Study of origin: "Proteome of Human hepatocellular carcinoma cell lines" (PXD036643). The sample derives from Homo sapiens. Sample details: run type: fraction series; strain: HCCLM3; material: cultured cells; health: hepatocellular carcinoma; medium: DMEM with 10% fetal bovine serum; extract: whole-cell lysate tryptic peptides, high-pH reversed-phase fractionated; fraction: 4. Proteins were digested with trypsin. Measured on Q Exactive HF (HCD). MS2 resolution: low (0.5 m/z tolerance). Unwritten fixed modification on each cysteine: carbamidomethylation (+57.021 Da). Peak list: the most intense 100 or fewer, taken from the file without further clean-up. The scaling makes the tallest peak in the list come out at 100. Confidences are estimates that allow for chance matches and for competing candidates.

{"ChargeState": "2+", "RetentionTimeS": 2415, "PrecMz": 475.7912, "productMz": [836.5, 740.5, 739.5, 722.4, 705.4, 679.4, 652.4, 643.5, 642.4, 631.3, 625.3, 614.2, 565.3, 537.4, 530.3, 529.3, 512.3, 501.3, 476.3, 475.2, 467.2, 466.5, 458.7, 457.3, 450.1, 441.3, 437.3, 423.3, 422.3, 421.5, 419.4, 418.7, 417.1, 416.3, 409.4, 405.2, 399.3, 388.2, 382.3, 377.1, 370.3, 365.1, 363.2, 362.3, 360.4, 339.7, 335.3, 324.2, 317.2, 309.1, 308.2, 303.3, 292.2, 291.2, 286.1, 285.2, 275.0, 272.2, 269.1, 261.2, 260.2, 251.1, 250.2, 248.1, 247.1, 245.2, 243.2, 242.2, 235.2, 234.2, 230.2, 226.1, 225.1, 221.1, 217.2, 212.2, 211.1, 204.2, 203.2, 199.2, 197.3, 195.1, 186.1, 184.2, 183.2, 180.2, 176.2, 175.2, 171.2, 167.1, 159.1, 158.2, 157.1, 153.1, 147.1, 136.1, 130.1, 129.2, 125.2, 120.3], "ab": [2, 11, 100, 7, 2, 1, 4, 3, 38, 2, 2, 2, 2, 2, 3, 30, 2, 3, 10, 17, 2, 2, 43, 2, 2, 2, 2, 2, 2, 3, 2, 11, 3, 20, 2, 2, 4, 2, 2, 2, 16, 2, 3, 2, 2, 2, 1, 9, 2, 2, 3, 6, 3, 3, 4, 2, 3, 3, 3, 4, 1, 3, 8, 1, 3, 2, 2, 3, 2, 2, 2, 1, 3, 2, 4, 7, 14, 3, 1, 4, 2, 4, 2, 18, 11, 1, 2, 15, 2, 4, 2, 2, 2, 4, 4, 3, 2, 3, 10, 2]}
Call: NPPLILQR
Assignment confidence: almost certain, 99%
Formula: C43H75N13O11
Mass error: -3.2 ppm
Protein: E3 ubiquitin-protein ligase HUWE1 (HUWE1, Q7Z6Z7)
Location: 2572-2579
Observed mass: 949.568 Da
Order not fixed by the main ion series: none
Ion assignments:
  157.1 y1-H2O
  175.2 y1
  184.2 a2
  195.1 b2-NH3
  286.1 y2-NH3
  291.2 b3-H2O
  292.2 b3-NH3
  303.3 y2
  370.3 y6^2+
  399.3 y3-NH3
  416.3 y3
  417.1 y3 iso1
  418.7 y7^2+
  422.3 b4
  529.3 y4
  530.3 y4 iso1
  642.4 y5
  643.5 y5 iso1
  722.4 y6-NH3
  739.5 y6
  740.5 y6 iso1
  836.5 y7